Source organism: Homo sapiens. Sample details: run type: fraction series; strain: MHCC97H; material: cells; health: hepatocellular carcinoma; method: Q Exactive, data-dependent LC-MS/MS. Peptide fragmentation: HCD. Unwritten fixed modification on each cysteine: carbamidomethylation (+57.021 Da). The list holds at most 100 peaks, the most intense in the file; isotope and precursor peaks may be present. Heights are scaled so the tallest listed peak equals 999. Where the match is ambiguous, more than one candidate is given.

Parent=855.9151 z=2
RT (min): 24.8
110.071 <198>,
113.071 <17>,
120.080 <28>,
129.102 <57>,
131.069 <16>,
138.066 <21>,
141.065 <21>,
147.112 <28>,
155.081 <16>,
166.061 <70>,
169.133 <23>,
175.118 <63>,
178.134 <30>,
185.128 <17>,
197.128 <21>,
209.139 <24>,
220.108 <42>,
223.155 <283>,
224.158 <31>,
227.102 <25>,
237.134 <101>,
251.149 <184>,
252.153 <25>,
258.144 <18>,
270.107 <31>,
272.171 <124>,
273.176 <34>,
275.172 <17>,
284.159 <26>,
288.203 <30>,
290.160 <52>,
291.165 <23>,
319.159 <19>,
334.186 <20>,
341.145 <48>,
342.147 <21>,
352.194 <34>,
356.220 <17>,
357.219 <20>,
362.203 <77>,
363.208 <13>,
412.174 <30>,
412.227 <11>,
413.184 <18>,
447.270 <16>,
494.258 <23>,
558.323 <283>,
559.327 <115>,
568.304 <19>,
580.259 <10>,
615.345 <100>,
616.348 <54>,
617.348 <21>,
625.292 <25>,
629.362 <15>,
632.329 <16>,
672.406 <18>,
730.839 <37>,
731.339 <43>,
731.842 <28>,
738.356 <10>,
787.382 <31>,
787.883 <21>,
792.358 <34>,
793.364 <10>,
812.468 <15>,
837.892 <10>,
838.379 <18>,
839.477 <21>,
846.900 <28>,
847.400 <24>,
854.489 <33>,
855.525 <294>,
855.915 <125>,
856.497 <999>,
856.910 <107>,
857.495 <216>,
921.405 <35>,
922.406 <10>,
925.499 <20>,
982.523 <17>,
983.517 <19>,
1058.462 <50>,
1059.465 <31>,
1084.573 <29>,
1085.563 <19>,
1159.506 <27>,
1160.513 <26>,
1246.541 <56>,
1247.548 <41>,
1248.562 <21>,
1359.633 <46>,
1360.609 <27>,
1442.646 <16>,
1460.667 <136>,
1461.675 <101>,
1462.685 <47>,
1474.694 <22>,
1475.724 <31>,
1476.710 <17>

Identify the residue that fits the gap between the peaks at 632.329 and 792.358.
Here the gap is 160.029, a match for cysteine (C) with carbamidomethylation with its residue mass of 160.031.

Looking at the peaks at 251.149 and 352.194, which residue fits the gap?
Subtraction gives 101.045, which matches the residue mass of threonine (T) (101.048).

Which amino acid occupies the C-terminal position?
Arginine, written R.

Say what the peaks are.
y1 +R at 175.118, y6 at 632.329, y7 +C at 792.358, y8 +E at 921.405, y9 +H at 1058.462, y10 +T at 1159.506, y10²⁺ at 580.259, y11 +S at 1246.541, y12 +L at 1359.633, y13 +T at 1460.667, y13²⁺ at 730.839, y14²⁺ +I at 787.382, b2 +HI at 251.149, b3 +T at 352.194, y13-H2O at 1442.646, b3-H2O at 334.186, b4-H2O at 447.270, a2 at 223.155, parent-H2O²⁺ at 846.900, parent²⁺ at 855.915, int(GLS) at 258.144, H immonium at 110.071, a2 iso1 at 224.158, b2 iso1 at 252.153, y13²⁺ iso1 at 731.339, y13²⁺ iso2 at 731.842, y14²⁺ iso1 at 787.883, y7 iso1 at 793.364, parent-H2O²⁺ iso1 at 847.400, y8 iso1 at 922.406, y9 iso1 at 1059.465, y10 iso1 at 1160.513, y11 iso1 at 1247.548, y11 iso2 at 1248.562, y13 iso1 at 1461.675, y13 iso2 at 1462.685

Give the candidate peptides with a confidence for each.
1) HITLSTHECAGLSER, 0.99

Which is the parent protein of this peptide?
Pterin-4-alpha-carbinolamine dehydratase (PCBD1, P61457), residues 74 to 88.

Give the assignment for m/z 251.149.
The ion b2 accounts for m/z 251.149: the first 2 residues (HI), charge 1+.

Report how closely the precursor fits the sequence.
Calc. m/z 855.9150, error +0.1 ppm.

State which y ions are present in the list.
y1, y6, y7, y8, y9, y10, y11, y12, y13 and y14.